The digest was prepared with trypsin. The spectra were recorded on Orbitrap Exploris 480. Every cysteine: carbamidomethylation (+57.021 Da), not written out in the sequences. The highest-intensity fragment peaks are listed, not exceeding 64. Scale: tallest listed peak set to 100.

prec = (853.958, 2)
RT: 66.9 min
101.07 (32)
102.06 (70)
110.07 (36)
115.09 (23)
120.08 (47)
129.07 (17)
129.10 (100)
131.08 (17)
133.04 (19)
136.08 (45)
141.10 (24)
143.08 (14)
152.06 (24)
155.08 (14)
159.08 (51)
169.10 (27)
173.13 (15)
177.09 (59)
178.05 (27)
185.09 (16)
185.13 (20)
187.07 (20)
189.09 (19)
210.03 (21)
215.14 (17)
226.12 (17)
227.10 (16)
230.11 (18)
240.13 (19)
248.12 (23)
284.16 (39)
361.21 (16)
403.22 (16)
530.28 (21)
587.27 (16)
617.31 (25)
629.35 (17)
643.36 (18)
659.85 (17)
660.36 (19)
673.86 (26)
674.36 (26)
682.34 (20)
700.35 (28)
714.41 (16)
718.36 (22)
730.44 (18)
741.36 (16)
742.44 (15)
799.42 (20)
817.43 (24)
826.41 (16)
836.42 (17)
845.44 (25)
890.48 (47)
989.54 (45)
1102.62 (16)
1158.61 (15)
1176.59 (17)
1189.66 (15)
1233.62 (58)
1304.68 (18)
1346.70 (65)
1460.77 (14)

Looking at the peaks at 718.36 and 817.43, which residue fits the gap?
The gap equals 99.07 and corresponds to valine (V), which has a residue mass of 99.07.

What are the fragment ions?
| m/z | ion |
|---|---|
| 177.09 | y2 +SA |
| 248.12 | y3 +A |
| 361.21 | y4 +I |
| 730.44 | y8 |
| 890.48 | y9 +C |
| 989.54 | y10 +V |
| 1102.62 | y11 +L |
| 1189.66 | y12 +S |
| 1304.68 | y13 +D |
| 189.09 | b2 +ST |
| 403.22 | b4 +LT |
| 718.36 | b7 +DSL |
| 817.43 | b8 +V |
| 1176.59 | b11 +CKA |
| 1233.62 | b12 +G |
| 617.31 | b12(2+) |
| 1346.70 | b13 +I |
| 673.86 | b13(2+) |
| 159.08 | y2-18 |
| 230.11 | y3-18 |
| 284.16 | b3-18 |
| 587.27 | b6-18 |
| 700.35 | b7-18 |
| 799.42 | b8-18 |
| 845.44 | p-17(2+) |
| 101.07 | internal AG-28 |
| 129.07 | internal AG |
| 185.13 | internal IA |
| 215.14 | internal TL |
| 133.04 | immonium C(cam) |
| 674.36 | b13(2+) iso1 |

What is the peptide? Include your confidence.
* STLTDSLVCKAGIIASA (99%)

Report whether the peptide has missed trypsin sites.
Yes: after K10 (1 in all).

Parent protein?
Elongation factor 2 (EEF2, P13639), residues 33 to 49.